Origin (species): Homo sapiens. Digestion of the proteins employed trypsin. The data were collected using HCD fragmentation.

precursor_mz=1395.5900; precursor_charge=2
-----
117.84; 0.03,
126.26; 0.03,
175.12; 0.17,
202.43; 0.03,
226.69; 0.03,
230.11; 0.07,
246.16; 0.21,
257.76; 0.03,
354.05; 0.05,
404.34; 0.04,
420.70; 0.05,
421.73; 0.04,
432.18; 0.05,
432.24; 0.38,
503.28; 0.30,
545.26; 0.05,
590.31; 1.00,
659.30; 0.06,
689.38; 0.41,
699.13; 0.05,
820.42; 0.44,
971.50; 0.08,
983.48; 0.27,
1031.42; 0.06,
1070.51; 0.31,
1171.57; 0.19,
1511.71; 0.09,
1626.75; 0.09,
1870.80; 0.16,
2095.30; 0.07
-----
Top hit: TQSDLNNM(+15.99)EDDDPQTSYMVSAWAR - almost certain
Mods: oxidation on M8
Elemental formula: C114H172N32O46S2
Backbone bonds with an ion: 17 of 23
From protein: Ran-binding protein 6 (RANBP6, O60518)
Protein positions: 595-618
Residues whose order the peaks leave open: T1-Q2, S3-D4, N7-M8, E9-D10, D12-Q14
Explained peaks:
175.12 → y1
246.16 → y2
432.24 → y3
503.28 → y4
590.31 → y5
689.38 → y6
820.42 → y7
983.48 → y8
1070.51 → y9
1171.57 → y10
1511.71 → y13
1626.75 → y14
1870.80 → y16
230.11 → b2
432.18 → b4
545.26 → b5
659.30 → b6
1031.42 → b9-H2O